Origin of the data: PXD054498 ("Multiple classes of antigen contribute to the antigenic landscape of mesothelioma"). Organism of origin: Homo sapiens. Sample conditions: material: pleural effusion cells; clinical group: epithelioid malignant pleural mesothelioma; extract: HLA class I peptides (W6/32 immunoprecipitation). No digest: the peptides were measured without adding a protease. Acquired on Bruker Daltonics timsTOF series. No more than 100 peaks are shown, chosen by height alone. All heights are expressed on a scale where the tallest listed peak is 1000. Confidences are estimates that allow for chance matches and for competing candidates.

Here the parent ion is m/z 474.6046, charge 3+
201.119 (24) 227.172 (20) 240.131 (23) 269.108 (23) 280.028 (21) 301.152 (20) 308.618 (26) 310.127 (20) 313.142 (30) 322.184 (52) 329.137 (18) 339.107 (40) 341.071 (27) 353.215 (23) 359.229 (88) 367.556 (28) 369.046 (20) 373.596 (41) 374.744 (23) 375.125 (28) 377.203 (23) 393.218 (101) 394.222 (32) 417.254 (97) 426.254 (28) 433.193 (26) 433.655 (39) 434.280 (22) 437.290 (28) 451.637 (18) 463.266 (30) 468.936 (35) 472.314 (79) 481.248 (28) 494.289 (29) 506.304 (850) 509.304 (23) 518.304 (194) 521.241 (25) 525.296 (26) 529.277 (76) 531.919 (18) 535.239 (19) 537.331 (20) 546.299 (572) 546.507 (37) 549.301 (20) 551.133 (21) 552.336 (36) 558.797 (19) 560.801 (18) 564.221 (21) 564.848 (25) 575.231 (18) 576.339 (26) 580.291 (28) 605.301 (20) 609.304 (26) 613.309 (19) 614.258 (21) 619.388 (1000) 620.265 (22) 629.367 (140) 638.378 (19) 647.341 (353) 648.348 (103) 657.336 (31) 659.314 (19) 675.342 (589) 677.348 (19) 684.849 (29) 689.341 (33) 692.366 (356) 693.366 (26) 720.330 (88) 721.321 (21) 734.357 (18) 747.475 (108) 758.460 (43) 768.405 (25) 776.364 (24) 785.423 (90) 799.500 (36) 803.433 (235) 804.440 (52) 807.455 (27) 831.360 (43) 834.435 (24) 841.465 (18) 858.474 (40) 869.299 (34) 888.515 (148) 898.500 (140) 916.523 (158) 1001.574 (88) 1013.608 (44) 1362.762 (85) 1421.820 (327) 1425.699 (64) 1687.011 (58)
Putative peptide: RFLEEKLIARF (very likely, 90%)
Molecular formula: C67H108N18O16 | Calculated monoisotopic mass: 1420.8191 Da | Backbone bonds with an ion: 7 of 10 | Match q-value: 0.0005 | Residues whose order the peaks leave open: R1-L3, R10-F11
Assigned peaks: 227.172 -> int LI, 322.184 -> y2, 393.218 -> y3, 394.222 -> y3 M+1, 417.254 -> b3, 468.936 -> precursor-NH3^3, 494.289 -> y8-H2O^2, 506.304 -> y4, 518.304 -> a4, 529.277 -> b4-NH3, 546.299 -> b4, 619.388 -> y5, 647.341 -> a5, 648.348 -> a5 M+1, 657.336 -> b5-H2O, 675.342 -> b5, 747.475 -> y6, 785.423 -> b6-H2O, 803.433 -> b6, 804.440 -> b6 M+1, 888.515 -> a7, 898.500 -> b7-H2O, 916.523 -> b7, 1421.820 -> precursor